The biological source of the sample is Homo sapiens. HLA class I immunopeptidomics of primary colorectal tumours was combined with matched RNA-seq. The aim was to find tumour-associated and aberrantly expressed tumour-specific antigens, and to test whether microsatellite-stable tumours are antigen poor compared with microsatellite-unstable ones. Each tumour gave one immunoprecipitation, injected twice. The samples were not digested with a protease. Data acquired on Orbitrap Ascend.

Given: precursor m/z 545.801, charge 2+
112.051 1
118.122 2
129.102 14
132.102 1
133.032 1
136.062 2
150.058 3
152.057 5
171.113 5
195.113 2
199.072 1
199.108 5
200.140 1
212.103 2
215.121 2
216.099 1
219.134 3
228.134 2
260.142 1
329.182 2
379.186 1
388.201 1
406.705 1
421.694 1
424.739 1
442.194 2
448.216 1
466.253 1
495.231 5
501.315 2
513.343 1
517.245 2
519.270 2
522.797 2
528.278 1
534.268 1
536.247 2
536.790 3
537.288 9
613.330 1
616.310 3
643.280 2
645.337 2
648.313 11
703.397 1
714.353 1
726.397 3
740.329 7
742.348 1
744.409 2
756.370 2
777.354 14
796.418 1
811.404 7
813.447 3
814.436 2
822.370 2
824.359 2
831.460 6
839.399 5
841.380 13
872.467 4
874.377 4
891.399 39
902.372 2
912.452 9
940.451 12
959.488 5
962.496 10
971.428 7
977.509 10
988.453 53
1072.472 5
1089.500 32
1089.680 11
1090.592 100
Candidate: KMQEKVQSI (0.90)
Modifications: none
Calculated mass: 1089.5852 Da
Taxon: Homo sapiens
Measured neutral mass: 1089.587 Da
Explained peaks: 132.10 -> y1, 219.13 -> y2, 260.14 -> b2, 329.18 -> y3-H2O, 388.20 -> b3, 517.25 -> b4, 536.79 -> parent-H2O 2+, 537.29 -> parent-NH3 2+, 645.34 -> b5, 703.40 -> y6, 726.40 -> b6-H2O, 744.41 -> b6, 813.45 -> y7-H2O, 814.44 -> y7-NH3, 831.46 -> y7, 872.47 -> b7, 959.49 -> b8, 962.50 -> y8, 1090.59 -> parent
Likely co-fragmented peptide: TPNEERNVM/2 at m/z 545.25, with 150.06 -> y1, 199.11 -> b2, 442.19 -> b4, 519.27 -> y4, 648.31 -> y5, 777.35 -> y6, 841.38 -> b7, 891.40 -> y7, 940.45 -> b8, 988.45 -> y8